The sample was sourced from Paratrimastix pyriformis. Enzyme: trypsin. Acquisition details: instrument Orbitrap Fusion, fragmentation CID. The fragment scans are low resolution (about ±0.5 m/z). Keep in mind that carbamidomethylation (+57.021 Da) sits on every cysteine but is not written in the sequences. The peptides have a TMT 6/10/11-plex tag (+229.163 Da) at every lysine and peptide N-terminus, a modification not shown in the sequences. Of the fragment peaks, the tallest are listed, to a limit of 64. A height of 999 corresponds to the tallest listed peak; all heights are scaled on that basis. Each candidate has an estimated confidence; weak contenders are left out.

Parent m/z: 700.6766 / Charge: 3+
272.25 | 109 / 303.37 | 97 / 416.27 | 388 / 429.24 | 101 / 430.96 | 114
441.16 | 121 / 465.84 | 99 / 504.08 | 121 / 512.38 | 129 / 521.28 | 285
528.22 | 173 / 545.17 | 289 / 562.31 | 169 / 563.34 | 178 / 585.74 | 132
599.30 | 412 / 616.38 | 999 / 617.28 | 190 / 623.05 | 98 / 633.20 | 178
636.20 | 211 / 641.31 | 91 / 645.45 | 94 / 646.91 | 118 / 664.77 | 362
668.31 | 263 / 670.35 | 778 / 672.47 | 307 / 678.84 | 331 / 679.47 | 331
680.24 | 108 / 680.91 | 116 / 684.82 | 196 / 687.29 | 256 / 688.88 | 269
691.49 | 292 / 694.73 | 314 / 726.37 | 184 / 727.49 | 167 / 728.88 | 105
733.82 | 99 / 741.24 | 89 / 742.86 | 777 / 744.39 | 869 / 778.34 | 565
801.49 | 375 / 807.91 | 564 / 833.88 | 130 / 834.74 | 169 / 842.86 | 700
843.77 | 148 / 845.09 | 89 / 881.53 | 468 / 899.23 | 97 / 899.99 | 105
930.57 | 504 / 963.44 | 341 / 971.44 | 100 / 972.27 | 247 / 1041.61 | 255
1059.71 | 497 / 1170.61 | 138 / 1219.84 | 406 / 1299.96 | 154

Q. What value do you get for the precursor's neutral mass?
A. Neutral mass = 3 × (m/z − 1.00728) = 2099.008 Da.

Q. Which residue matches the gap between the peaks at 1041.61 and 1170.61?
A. Gap: 129.00 | Match: glutamate (E) | Residue mass: 129.04

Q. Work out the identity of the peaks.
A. 416.27 (y3); 429.24 (b2); 512.38 (y8-H2O++); 521.28 (y8++ or b8-H2O++); 528.22 (b3 or y4-NH3); 585.74 (y9++); 599.30 (b4); 616.38 (y5); 617.28 (y5 13C); 641.31 (y10-H2O++); 670.35 (b5); 678.84 (b10++); 694.73 (prec-H2O+++); 726.37 (y6-H2O); 742.86 (b11++); 744.39 (y6); 778.34 (b12++); 801.49 (b6); 833.88 (b13-H2O++); 842.86 (b13++); 881.53 (y7); 930.57 (b7); 963.44 (b15++); 1041.61 (y8); 1059.71 (b8); 1170.61 (y9)

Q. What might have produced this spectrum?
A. AQVAAMEECHQAELQR
Match confidence: near certain